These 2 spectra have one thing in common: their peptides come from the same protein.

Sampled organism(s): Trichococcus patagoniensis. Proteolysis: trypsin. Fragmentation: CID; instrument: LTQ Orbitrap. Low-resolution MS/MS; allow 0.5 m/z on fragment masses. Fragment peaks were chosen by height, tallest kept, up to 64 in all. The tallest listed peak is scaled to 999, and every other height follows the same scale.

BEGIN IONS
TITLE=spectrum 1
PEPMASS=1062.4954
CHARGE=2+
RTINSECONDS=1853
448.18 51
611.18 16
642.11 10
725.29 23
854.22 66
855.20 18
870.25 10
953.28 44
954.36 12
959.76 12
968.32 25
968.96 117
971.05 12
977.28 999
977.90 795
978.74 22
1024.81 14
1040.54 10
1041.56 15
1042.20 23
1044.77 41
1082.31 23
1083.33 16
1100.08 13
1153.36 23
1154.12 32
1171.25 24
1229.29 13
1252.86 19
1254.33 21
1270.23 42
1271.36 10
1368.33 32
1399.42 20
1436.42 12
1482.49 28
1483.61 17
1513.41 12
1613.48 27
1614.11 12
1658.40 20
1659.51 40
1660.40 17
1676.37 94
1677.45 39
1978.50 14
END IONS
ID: GIPGGEMNNTAEVENYPGFK, probability 99%
What each peak is: 448.18 (y4) | 611.18 (y5) | 642.11 (b7) | 725.29 (y6) | 854.22 (y7) | 855.20 (y7 13C) | 968.32 (y18-H2O(2+)) | 977.28 (y18(2+)) | 1042.20 (b11) | 1082.31 (y9) | 1083.33 (y9 13C) | 1154.12 (b12-NH3) | 1171.25 (b12) | 1254.33 (y11) | 1270.23 (b13) | 1271.36 (b13 13C) | 1368.33 (y12) | 1399.42 (b14) | 1482.49 (y13) | 1483.61 (y13 13C) | 1613.48 (y14) | 1659.51 (b16-NH3) | 1660.40 (b16-NH3 13C) | 1676.37 (b16) | 1677.45 (b16 13C)

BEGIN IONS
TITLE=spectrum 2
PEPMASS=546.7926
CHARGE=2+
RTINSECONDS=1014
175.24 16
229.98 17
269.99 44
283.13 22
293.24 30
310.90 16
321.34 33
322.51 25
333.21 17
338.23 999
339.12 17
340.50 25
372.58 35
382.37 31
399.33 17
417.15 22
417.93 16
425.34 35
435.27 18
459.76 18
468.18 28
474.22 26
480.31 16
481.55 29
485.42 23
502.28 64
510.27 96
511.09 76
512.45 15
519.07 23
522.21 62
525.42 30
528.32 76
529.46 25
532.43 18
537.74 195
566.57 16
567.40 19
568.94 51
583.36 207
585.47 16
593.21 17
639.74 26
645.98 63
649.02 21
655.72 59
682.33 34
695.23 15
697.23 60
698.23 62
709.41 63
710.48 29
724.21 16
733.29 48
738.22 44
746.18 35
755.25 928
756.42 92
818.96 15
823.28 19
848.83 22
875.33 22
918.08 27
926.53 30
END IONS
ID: RIVVDGDYR, probability 99%
What each peak is: 338.23 (y2) | 510.27 (y4) | 537.74 (prec-H2O(2+)) | 583.36 (b5) | 755.25 (b7) | 756.42 (b7 13C)

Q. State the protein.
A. Thioredoxin reductase (C8U37_106132, A0A2T5IMF8).

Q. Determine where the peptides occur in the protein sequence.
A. GIPGGEMNNTAEVENYPGFK (39-58), RIVVDGDYR (87-95).

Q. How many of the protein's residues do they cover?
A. 9% (29 of 323 residues).